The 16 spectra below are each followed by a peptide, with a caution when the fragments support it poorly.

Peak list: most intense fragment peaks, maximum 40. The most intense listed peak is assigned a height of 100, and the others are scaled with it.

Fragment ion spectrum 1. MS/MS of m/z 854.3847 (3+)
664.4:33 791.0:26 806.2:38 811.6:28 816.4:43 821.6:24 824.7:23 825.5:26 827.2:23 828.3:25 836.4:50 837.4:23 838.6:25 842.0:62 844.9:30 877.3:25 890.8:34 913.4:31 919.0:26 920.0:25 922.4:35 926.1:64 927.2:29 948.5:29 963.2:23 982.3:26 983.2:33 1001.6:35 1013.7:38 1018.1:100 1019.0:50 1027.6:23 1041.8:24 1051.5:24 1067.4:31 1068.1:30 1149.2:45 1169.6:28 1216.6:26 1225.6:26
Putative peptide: unidentified

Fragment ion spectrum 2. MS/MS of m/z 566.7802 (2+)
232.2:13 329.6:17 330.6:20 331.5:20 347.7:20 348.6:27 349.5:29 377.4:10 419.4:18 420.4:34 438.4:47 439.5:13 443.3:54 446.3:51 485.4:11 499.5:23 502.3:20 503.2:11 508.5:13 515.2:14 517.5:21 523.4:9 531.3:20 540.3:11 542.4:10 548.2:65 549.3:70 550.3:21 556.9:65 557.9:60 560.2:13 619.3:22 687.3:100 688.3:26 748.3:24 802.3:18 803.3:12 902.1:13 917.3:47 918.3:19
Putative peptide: SKDDPSAGVEK
Posterior probability: 0.80
Lower-ranked matches: another sequence or form [0.20]
Labelled peaks:
  446.3 b4+
  523.4 y10++
  687.3 y7+
  688.3 y7+ iso1
  802.3 y8+
  803.3 y8+ iso1
  917.3 y9+
  918.3 y9+ iso1

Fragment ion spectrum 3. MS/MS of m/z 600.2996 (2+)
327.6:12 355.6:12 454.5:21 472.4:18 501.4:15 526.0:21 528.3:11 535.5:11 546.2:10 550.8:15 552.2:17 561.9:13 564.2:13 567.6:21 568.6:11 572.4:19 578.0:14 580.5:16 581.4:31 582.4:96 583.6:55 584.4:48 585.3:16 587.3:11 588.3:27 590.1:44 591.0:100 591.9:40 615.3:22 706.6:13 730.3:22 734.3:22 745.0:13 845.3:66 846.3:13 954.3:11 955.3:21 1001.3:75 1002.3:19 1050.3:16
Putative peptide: VVGVDDPNEQK
Posterior probability: 0.95
Labelled peaks:
  501.4 y9++
  550.8 y10++
  591.0 p-H2O++
  615.3 y5+
  730.3 y6+
  845.3 y7+
  846.3 y7+ iso1
  1001.3 y9+
  1002.3 y9+ iso1

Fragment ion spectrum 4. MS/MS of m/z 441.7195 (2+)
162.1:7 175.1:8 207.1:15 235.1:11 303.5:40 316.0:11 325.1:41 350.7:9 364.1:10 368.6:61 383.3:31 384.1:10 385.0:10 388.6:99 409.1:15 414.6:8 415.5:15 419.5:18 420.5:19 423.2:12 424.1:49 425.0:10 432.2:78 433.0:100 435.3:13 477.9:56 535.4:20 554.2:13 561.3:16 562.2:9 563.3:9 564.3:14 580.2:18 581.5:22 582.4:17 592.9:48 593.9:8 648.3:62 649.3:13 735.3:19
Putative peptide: FSSEEKR
Posterior probability: 0.95
Labelled peaks:
  175.1 y1+
  207.1 a2+
  235.1 b2+
  325.1 y5++
  368.6 y6++
  432.2 y3+
  433.0 p-H2O++
  561.3 y4+
  580.2 b5+
  648.3 y5+
  649.3 y5+ iso1
  735.3 y6+

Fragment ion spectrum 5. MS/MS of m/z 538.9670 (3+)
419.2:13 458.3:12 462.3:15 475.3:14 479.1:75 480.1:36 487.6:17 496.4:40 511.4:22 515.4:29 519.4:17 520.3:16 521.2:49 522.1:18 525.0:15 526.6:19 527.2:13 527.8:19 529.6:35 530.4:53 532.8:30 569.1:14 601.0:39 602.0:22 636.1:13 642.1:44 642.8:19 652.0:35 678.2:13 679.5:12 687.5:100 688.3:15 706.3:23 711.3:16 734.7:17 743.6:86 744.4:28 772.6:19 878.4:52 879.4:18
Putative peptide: AGIATHYIESSKLPK
Posterior probability: 0.90
Labelled peaks:
  479.1 b9++
  496.4 y13+++
  515.4 y14+++
  532.8 y9++
  652.0 y11++
  687.5 y12++
  772.6 y14++

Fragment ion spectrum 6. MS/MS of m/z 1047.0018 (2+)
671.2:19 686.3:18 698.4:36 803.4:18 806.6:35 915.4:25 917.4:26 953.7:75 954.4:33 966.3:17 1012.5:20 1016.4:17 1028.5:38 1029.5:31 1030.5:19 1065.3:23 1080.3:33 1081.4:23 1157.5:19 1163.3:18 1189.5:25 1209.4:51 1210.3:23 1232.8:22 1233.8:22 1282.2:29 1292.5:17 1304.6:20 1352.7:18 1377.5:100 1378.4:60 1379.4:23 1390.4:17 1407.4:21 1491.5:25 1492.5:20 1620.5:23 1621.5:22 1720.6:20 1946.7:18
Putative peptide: none found

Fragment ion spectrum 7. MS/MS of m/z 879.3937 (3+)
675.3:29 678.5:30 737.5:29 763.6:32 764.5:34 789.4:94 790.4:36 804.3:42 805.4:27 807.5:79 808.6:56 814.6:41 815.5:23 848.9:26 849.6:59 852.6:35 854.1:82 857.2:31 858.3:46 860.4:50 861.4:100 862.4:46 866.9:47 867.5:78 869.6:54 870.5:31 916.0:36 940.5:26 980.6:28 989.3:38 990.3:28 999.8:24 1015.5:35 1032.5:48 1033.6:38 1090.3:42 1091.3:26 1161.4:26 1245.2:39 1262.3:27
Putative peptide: unknown

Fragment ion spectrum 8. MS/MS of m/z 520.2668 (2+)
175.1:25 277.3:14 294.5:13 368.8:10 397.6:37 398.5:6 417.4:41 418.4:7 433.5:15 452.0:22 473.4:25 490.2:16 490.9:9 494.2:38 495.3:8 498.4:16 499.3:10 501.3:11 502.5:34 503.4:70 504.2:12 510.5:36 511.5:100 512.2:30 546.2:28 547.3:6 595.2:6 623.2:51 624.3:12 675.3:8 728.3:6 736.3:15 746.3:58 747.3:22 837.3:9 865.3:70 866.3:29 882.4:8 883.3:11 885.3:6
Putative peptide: HRAEELER
Posterior probability: 0.99
Labelled peaks:
  175.1 y1+
  368.8 b6++
  452.0 y7++
  494.2 b4+
  495.3 b4+ iso1
  511.5 p-H2O++
  512.2 p-NH3++
  546.2 y4+
  547.3 y4+ iso1
  595.2 a5+
  623.2 b5+
  624.3 b5+ iso1
  675.3 y5+
  728.3 y6-H2O+
  736.3 b6+
  746.3 y6+
  747.3 y6+ iso1
  837.3 a7+
  865.3 b7+
  866.3 b7+ iso1
  885.3 y7-NH3+

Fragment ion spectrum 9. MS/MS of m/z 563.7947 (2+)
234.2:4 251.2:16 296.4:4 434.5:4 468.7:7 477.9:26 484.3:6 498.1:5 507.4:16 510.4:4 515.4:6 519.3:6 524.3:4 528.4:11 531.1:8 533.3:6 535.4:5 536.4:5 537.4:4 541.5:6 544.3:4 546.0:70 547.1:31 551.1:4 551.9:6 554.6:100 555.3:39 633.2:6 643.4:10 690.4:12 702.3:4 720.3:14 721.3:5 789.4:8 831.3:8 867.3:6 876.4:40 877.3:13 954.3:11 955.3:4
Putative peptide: LHSVGELESR
Posterior probability: 0.85
Lower-ranked matches: another sequence or form [0.15]
Labelled peaks:
  251.2 b2+
  507.4 y9++
  554.6 p-H2O++
  633.2 y5+
  690.4 y6+
  789.4 y7+
  876.4 y8+
  877.3 y8+ iso1

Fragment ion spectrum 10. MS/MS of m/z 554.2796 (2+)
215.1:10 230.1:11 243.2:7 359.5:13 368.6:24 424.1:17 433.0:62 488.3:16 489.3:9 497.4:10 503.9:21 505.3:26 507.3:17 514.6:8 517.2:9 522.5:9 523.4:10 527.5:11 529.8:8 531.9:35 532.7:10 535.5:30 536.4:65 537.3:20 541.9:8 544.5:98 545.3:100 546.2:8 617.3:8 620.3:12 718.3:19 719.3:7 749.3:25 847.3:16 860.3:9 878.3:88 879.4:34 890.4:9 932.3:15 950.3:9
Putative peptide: TKEEISGSEK
Posterior probability: 0.95
Labelled peaks:
  230.1 b2+
  488.3 b4+
  503.9 y9++
  507.3 y5+
  545.3 p-H2O++
  620.3 y6+
  749.3 y7+
  878.3 y8+
  879.4 y8+ iso1

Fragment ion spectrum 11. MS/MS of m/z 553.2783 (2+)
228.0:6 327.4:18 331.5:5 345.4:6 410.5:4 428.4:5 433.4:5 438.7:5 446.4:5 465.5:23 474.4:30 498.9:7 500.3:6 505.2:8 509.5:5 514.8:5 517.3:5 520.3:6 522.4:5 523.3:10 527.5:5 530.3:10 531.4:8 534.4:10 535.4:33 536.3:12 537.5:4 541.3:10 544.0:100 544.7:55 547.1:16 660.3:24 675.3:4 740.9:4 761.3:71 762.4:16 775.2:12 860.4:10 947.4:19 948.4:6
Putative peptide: SASVTINDNGK
Posterior probability: 0.99
Labelled peaks:
  228.0 b3-H2O+
  474.4 y9++
  541.3 b6-H2O+
  544.0 p-H2O++
  660.3 y6+
  761.3 y7+
  762.4 y7+ iso1
  860.4 y8+
  947.4 y9+
  948.4 y9+ iso1

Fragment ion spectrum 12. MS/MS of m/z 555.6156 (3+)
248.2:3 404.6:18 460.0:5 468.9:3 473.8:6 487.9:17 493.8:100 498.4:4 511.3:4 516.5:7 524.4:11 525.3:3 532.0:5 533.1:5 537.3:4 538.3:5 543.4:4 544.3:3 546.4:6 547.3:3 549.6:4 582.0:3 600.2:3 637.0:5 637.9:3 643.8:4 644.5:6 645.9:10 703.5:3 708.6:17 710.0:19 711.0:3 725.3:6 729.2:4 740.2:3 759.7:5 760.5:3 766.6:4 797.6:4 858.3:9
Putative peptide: unidentified

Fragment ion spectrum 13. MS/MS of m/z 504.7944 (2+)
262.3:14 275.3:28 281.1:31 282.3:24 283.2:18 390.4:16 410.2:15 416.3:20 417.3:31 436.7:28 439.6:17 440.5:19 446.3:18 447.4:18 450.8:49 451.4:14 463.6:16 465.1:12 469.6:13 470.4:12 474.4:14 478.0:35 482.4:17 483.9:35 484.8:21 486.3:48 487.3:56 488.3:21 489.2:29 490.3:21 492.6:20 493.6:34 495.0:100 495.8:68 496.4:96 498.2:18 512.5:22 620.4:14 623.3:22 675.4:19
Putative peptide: ELFTKKSR
Posterior probability: 0.30
Lower-ranked matches: another sequence or form [0.70]
Labelled peaks:
  262.3 y2+
  390.4 y3+ or b3+
  495.8 p-H2O++

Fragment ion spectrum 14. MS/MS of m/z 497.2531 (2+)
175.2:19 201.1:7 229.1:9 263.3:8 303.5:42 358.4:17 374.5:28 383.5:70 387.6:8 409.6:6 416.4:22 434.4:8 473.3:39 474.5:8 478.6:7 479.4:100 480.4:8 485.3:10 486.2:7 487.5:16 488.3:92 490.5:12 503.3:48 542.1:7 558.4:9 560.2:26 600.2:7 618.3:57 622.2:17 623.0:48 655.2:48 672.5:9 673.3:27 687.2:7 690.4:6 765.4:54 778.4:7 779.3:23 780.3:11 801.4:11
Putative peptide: EVFDSIQR
Posterior probability: 0.95
Labelled peaks:
  175.2 y1+
  201.1 a2+
  229.1 b2+
  383.5 y6++
  416.4 y3+
  473.3 b4-H2O+
  485.3 y4-H2O+
  488.3 p-H2O++
  503.3 y4+
  560.2 b5-H2O+
  600.2 y5-H2O+
  618.3 y5+
  673.3 b6-H2O+
  765.4 y6+
  801.4 b7-H2O+

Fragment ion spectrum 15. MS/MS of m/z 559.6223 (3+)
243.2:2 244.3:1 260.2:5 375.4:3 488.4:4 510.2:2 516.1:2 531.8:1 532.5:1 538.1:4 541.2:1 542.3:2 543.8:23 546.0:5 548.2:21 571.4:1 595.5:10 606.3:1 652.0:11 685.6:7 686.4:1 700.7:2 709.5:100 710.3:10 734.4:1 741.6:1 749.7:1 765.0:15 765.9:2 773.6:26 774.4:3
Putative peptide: ENKDKM(+15.99)AELNIIDK
Posterior probability: 0.90
Labelled peaks:
  375.4 y3+
  488.4 y4+
  538.1 b9++
  595.5 b10++
  652.0 b11++

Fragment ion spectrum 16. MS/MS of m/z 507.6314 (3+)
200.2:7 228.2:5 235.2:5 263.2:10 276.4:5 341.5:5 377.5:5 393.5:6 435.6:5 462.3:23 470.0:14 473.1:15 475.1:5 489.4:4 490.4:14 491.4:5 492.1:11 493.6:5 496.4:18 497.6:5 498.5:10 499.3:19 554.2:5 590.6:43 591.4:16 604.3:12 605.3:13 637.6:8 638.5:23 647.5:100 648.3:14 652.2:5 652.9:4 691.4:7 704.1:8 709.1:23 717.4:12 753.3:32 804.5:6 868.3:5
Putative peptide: NLIHNVLLEEAKK
Posterior probability: 0.98
Labelled peaks:
  200.2 a2+
  228.2 b2+
  470.0 y12+++
  475.1 y4+
  590.6 y10++
  604.3 y5+
  638.5 y11-H2O++
  647.5 y11++
  691.4 b6+
  704.1 y12++
  717.4 y6+
  804.5 b7+

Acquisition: The sample was prepared from Bemisia tabaci. The sample: material: whole adult insects; medium: cotton seedlings. Peptides were generated by digestion with trypsin. Spectra from LTQ Orbitrap Velos. Fragment tolerance: 0.5 m/z.